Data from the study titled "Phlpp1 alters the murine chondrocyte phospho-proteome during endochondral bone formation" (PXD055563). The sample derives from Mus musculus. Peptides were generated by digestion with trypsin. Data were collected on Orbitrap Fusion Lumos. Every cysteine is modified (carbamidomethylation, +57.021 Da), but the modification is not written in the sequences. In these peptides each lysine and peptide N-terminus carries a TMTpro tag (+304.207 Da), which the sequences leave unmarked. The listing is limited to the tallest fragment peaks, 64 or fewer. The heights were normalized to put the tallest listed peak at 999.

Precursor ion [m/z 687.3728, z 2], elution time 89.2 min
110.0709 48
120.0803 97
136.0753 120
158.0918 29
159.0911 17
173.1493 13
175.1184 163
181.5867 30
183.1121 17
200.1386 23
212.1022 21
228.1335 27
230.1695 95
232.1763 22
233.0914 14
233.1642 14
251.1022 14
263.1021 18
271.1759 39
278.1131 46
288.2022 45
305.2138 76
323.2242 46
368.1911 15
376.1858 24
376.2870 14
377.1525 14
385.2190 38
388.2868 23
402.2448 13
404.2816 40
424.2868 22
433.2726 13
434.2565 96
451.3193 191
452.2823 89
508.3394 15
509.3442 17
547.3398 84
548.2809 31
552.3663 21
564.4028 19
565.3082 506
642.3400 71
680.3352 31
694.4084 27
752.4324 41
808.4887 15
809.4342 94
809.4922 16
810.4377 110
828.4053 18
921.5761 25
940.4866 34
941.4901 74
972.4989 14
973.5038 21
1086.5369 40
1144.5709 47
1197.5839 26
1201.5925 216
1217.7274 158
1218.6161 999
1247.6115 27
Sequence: ELFDYNLR, 99%
Molecular formula: C57[13C]7H97N13[15N]2O18 | Calculated monoisotopic mass: 1372.7312 Da | Bonds covered: 7 of 7 | Precursor neutral mass: 1372.731 Da | Order not fixed by the main ion series: none
Peaks accounted for:
m/z 175.1184: y(1)
m/z 288.2022: y(2)
m/z 402.2448: y(3)
m/z 565.3082: y(4)
m/z 680.3352: y(5)
m/z 940.4866: y(7)
m/z 434.2565: b(1)
m/z 547.3398: b(2)
m/z 694.4084: b(3)
m/z 809.4342: b(4)
m/z 972.4989: b(5)
m/z 1086.5369: b(6)
m/z 158.0918: y(1)-NH3
m/z 271.1759: y(2)-NH3
m/z 385.2190: y(3)-NH3
m/z 548.2809: y(4)-NH3
m/z 376.1858: int(LFD)
m/z 120.0803: imm(F)
m/z 136.0753: imm(Y)
m/z 305.2138: tag ion